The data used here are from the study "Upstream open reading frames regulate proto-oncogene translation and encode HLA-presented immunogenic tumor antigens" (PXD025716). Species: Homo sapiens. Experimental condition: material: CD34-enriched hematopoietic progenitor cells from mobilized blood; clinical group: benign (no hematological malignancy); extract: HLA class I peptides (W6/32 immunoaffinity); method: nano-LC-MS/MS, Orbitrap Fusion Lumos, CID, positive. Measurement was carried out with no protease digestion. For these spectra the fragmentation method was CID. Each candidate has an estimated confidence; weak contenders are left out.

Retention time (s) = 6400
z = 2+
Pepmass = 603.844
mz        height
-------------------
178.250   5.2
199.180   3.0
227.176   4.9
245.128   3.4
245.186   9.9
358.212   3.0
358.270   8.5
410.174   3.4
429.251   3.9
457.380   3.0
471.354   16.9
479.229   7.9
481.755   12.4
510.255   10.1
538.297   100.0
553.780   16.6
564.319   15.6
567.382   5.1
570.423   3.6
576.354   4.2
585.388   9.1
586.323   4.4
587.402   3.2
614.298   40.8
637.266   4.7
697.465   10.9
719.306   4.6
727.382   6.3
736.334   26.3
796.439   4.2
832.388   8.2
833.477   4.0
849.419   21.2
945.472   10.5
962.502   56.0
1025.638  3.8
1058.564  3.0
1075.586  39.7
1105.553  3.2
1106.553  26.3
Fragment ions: y2-H2O 227.18, y2 245.19, y3 358.27, y4 471.35, y5 570.42, b5 637.27, b6-NH3 719.31, b6 736.33, b7-NH3 832.39, b7 849.42, b8-NH3 945.47, b8 962.50, b9-NH3 1058.56, b9 1075.59
Best match: YMIDNVILLI
Match confidence: 0.99
Mods: none | Elemental formula: C57H95N11O15S | Bonds covered: 5 of 9 | Source protein: V-type proton ATPase subunit d 1 (ATP6V0D1, P61421) | Taxon: Homo sapiens | Observed mass: 1205.673 Da